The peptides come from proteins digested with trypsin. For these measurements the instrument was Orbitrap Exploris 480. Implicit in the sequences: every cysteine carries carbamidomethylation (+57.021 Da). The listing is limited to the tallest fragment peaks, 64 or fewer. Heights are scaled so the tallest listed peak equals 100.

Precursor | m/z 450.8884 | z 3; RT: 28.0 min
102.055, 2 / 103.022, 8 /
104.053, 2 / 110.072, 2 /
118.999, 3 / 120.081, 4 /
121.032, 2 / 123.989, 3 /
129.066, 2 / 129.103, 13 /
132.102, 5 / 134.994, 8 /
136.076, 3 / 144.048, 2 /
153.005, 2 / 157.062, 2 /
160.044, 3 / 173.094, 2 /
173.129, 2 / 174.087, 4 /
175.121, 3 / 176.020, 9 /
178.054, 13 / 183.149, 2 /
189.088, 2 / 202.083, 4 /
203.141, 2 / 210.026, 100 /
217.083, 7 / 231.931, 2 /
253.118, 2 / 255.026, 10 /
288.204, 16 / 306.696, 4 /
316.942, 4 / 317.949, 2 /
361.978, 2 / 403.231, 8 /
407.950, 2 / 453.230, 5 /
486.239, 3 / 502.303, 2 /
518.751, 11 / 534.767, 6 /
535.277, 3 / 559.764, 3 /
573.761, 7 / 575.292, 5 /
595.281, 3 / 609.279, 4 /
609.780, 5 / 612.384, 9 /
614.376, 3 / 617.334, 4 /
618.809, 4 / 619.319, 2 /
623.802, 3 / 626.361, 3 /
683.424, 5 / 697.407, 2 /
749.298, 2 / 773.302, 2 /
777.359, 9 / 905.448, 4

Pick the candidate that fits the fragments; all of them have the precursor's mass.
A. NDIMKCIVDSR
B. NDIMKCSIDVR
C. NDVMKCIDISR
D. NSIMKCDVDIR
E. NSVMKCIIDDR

D, namely NSIMKCDVDIR.

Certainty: confident, 99%
Fragment matches:
mz,ion
288.204,y2
518.751,y8²⁺
777.359,y6
403.231,y3
575.292,y9²⁺
453.230,y7²⁺
618.809,y10²⁺
617.334,y5
174.087,a2
202.083,b2
905.448,y7
175.121,y1
104.053,imm M
502.303,y4